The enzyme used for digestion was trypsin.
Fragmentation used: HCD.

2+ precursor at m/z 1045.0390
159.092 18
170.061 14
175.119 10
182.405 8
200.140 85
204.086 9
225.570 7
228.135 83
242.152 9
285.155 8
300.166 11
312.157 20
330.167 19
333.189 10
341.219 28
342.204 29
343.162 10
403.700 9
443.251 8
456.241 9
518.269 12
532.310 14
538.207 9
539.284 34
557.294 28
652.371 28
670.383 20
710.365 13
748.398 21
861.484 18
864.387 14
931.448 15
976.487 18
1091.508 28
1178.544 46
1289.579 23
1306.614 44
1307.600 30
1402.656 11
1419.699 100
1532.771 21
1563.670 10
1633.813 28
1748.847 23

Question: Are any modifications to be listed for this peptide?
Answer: Nope.

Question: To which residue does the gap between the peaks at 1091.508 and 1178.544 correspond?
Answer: Difference 87.036, in line with serine (S) (residue mass 87.032).

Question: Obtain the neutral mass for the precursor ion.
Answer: 2088.063 Da, i.e. (m/z − 1.00728) × 2.

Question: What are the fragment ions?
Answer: 532.310 is y4 | 748.398 is y6 +TD | 861.484 is y7 +I | 976.487 is y8 +D | 1091.508 is y9 +D | 1178.544 is y10 +S | 1306.614 is y11 +Q | 1419.699 is y12 +L | 710.365 is y12++ | 1532.771 is y13 +I | 1633.813 is y14 +T | 1748.847 is y15 +D | 228.135 is b2 +NI | 341.219 is b3 +I | 456.241 is b4 +D | 557.294 is b5 +T | 670.383 is b6 +I | 1289.579 is y11-NH3 | 1402.656 is y12-NH3 | 539.284 is b5-H2O | 652.371 is b6-H2O | 200.140 is a2 | 242.152 is internal LQ | 312.157 is internal IDT-H2O | 330.167 is internal IDT | 342.204 is internal IID | 443.251 is internal IIDT

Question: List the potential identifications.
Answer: NIIDTILQSDDITDEQKK
ID confidence: confident, 99%